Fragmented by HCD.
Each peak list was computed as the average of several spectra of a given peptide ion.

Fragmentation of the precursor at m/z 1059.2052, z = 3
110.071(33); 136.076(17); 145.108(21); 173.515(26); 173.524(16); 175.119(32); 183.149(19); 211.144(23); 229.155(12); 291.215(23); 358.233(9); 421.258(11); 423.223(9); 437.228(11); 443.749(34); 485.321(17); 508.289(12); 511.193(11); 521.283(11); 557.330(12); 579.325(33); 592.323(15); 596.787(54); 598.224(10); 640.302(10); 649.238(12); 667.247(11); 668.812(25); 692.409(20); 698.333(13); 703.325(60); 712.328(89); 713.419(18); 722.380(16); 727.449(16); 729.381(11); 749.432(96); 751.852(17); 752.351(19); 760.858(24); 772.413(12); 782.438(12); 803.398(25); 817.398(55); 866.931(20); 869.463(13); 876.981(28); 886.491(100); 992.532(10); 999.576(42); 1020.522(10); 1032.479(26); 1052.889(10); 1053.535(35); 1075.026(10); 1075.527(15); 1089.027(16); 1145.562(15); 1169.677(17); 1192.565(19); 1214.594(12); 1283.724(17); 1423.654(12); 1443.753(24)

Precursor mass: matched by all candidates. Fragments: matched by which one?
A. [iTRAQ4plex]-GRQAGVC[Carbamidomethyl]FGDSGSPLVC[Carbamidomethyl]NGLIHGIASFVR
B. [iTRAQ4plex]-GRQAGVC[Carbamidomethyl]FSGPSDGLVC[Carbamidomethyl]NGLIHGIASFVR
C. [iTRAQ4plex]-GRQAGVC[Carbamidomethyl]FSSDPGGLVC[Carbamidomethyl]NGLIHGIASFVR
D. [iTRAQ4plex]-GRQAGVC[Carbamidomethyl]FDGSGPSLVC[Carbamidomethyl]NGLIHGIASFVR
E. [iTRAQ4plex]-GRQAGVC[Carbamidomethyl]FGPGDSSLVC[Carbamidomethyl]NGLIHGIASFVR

Option: A; peptide: [iTRAQ4plex]-GRQAGVC[Carbamidomethyl]FGDSGSPLVC[Carbamidomethyl]NGLIHGIASFVR.

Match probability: 99%
Assignments:
mz,ion
110.071,Imm-H
145.108,whole tag
175.119,y1
183.149,internal PL-CO
211.144,internal PL
358.233,b2
421.258,y3
437.228,b7++
443.749,y8++
508.289,y4
557.330,b4
579.325,y5
596.787,b10++
640.302,b11++
668.812,b12++
692.409,y6
703.325,b13-H2O++
712.328,b13++
713.419,b6
722.380,y13++
749.432,y7
751.852,b14-H2O++
752.351,b14-H2O++ isotope
760.858,b14++
817.398,b15++
866.931,b16++
869.463,y8-NH3
876.981,y16++
886.491,y8
992.532,y19++
999.576,y9
1020.522,b8
1032.479,b19++
1053.535,parent-NH3+++
1089.027,b20++
1145.562,b21++
1169.677,y11
1192.565,b10
1283.724,y12
1423.654,b13
1443.753,y13